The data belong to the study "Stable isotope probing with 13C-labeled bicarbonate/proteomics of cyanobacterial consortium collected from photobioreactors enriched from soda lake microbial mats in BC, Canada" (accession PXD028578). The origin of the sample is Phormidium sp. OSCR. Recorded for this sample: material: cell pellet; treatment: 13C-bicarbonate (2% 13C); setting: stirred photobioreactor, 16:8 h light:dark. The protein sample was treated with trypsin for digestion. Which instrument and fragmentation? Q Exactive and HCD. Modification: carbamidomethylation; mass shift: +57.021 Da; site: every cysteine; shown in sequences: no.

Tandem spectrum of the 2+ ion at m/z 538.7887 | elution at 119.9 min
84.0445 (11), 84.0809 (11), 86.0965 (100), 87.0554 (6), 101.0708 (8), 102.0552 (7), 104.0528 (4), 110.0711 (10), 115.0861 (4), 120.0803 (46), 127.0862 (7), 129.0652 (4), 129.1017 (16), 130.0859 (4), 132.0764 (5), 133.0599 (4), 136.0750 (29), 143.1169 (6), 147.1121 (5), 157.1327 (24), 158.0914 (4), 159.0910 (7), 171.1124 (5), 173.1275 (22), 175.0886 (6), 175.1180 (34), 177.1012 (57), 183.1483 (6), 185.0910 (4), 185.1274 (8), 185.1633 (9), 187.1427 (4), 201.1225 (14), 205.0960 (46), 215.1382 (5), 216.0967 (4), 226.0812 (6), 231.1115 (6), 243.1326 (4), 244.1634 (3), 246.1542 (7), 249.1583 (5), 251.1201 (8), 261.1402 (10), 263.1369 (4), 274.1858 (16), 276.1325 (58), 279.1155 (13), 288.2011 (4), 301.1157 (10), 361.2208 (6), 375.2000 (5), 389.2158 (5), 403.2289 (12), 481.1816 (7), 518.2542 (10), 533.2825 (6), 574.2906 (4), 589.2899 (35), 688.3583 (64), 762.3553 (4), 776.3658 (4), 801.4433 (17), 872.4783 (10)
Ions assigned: 175.1180 [y1 +R] | 274.1858 [y2 +V] | 403.2289 [y3 +E] | 518.2542 [y4 +D] | 589.2899 [y5 +A] | 688.3583 [y6 +V] | 801.4433 [y7 +I] | 872.4783 [y8 +A] | 205.0960 [b2 +GF] | 276.1325 [b3 +A] | 389.2158 [b4 +I] | 158.0914 [y1-NH3] | 177.1012 [a2] | 361.2208 [a4] | 143.1169 [VA-CO internal] | 157.1327 [AI-CO internal] | 171.1124 [VA internal] | 185.1274 [AI internal] | 84.0445 [imm. E-H2O] | 86.0965 [imm. L/I] | 102.0552 [imm. E] | 120.0803 [imm. F]
Rank 1: GFAIVADEVR - confident
Calculated monoisotopic mass: 1075.5662 Da | Error: -3.1 ppm | Matched intensity: 65% | Cleavages seen: 8 of 9 | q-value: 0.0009